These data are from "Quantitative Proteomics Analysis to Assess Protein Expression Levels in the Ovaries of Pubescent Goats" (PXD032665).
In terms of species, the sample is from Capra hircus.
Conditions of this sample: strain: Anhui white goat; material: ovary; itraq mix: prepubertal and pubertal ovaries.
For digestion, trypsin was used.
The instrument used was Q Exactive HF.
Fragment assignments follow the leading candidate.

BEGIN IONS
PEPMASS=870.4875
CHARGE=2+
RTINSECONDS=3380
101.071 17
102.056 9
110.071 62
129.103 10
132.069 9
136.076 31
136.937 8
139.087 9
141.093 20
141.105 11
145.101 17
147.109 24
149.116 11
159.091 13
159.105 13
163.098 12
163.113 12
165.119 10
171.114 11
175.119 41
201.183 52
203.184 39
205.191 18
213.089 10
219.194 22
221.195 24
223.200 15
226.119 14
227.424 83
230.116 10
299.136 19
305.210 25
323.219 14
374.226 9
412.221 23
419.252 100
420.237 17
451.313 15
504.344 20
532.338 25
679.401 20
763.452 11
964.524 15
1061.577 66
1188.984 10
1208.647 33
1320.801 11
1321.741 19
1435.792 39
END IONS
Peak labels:
y1: 175.119
y7: 763.452
y9: 964.524
y10: 1061.577
y11: 1208.647
y12: 1321.741
b1: 419.252
b2: 532.338
b3: 679.401
a2: 504.344
int SAA: 230.116
int PSN: 299.136
int PSNL: 412.221
First choice: [+304.2054]-NIFPSNLVSAAFR - firm, 99%
Mods: an iTRAQ 8-plex tag on the N-terminus
Elemental formula: C73[13C]7H126N21[15N]O21
Theoretical neutral mass: 1738.9673 Da
Mass error: -3.9 ppm
Cleavages seen: 6 of 12
Protein: Amino acid transporter (A0A8C2RDX6)
Organism: Capra hircus